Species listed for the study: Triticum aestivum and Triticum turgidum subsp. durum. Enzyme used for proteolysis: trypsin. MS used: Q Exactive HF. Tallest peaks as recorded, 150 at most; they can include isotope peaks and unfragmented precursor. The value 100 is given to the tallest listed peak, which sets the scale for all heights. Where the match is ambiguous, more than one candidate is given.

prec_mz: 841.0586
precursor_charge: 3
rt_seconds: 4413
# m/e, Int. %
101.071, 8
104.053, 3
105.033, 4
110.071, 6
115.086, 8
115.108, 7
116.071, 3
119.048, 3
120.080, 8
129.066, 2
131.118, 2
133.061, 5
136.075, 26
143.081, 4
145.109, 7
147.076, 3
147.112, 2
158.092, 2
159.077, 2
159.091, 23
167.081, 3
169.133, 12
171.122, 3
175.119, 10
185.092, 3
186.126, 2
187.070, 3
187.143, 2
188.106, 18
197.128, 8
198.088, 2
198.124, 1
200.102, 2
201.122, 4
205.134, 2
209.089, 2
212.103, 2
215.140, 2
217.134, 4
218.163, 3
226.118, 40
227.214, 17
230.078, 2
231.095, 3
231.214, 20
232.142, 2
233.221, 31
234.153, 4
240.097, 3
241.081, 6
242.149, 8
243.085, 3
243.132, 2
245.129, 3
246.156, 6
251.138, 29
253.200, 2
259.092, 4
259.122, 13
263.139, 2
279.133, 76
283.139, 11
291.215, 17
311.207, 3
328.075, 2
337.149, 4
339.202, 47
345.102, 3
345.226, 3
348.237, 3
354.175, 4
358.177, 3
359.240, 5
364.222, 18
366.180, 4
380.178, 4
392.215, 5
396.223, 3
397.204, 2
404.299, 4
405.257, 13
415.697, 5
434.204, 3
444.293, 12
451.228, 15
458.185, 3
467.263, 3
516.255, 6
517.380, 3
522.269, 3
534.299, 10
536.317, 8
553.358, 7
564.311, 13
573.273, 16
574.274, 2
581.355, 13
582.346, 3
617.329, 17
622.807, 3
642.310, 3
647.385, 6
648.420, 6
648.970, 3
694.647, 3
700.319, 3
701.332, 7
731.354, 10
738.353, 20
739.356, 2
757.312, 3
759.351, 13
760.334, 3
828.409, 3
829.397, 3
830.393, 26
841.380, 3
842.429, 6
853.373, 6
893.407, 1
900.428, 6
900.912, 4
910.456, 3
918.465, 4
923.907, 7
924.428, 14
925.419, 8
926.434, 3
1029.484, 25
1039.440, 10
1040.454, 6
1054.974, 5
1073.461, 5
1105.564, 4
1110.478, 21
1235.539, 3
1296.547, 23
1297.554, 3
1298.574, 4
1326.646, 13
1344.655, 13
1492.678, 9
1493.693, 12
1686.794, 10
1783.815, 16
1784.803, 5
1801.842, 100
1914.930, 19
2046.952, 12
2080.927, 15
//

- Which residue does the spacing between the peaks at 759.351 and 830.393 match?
  The gap comes to 71.042. The residue that fits is alanine (A), residue mass 71.037.

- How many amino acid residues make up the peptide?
  Residues: 21.

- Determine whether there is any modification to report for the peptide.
  Yes, record an iTRAQ 4-plex tag on the N-terminus.

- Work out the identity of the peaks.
  101.071 imm Q | 115.108 reporter ion | 120.080 imm F | 145.109 intact tag | 158.092 y1-NH3+ | 159.091 imm W | 175.119 y1+ | 226.118 y3++ | 396.223 AQPV internal | 434.204 y3-NH3+ | 451.228 y3+ | 516.255 b4+ | 573.273 b5+ | 574.274 b5+ isotope | 731.354 a6+ | 738.353 y5+ | 739.356 y5+ isotope | 759.351 b6+ | 830.393 b7+ | 853.373 y6+ | 924.428 y7+ | 1029.484 b9+ | 1039.440 y8+ | 1110.478 y9+ | 1296.547 y10+ | 1297.554 y10+ isotope | 1492.678 y12+ | 1493.693 y12+ isotope | 1783.815 b16+ | 1784.803 b16+ isotope

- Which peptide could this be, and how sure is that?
  1) [iTRAQ4plex]-GGEQGWAAQPVWADADTWFER, 99%